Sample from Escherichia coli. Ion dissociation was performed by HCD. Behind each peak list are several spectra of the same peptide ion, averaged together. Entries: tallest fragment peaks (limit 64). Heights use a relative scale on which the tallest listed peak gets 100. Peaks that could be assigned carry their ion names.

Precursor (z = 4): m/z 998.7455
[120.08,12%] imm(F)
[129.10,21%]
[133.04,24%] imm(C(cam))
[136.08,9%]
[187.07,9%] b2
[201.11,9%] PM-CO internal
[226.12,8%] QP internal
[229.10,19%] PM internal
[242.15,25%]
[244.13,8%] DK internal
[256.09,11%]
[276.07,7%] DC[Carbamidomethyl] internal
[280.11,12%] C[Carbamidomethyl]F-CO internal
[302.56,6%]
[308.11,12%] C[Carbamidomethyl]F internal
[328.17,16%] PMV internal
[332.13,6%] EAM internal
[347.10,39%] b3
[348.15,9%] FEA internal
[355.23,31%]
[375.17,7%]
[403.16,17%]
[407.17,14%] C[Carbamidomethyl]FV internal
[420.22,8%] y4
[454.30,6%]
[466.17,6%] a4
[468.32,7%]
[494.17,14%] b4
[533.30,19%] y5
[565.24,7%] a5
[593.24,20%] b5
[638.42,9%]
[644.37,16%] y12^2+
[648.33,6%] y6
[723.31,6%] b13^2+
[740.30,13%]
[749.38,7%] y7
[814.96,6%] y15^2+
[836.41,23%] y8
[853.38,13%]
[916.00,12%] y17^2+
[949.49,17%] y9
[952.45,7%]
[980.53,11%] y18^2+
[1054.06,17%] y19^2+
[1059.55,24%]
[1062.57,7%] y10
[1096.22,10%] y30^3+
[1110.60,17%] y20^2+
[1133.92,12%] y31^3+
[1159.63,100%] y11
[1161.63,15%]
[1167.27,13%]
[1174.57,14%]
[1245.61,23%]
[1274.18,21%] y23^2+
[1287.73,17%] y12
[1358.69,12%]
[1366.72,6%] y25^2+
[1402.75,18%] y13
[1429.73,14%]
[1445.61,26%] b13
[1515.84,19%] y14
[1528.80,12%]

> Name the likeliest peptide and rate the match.
1) ADC[Carbamidomethyl]FVLSSNHEGQPMVLFEAMILDKPIISTDITGSR: 0.99